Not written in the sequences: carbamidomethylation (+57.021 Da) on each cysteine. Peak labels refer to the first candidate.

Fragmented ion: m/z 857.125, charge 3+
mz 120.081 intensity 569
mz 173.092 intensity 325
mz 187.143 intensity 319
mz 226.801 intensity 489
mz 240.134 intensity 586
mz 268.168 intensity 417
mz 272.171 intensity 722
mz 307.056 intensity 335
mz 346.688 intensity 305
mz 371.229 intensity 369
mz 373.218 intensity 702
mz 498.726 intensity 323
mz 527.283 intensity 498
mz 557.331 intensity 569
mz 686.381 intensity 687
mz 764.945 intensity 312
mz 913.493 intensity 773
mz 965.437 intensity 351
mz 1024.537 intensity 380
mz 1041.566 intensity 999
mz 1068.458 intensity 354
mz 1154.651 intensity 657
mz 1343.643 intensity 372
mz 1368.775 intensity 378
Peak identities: 272.17 (y2); 373.22 (y3); 686.38 (y6); 1041.57 (y9); 1154.65 (y10); 1368.78 (y12); 173.09 (b2); 527.28 (b6); 1024.54 (y9-NH3); 120.08 (immonium F)
Peptide matches:
1) TASPAVAFNAAAETLLQNLELATPR | 90%
Neutral mass: 2568.353 Da
Residues the ladder does not order: T1-A2, S3-V6, A7-E13, T14-L15, Q17-L19, E20-A22, P24-R25

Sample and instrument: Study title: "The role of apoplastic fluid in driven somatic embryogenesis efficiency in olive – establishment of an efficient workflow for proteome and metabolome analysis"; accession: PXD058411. In terms of species, the sample is from Olea europaea subsp. europaea. Sample conditions: strain: cultivar Galega vulgar, embryogenic line; material: conditioned culture medium (secretome). Proteolysis: trypsin. Data were collected on Orbitrap Exploris 240.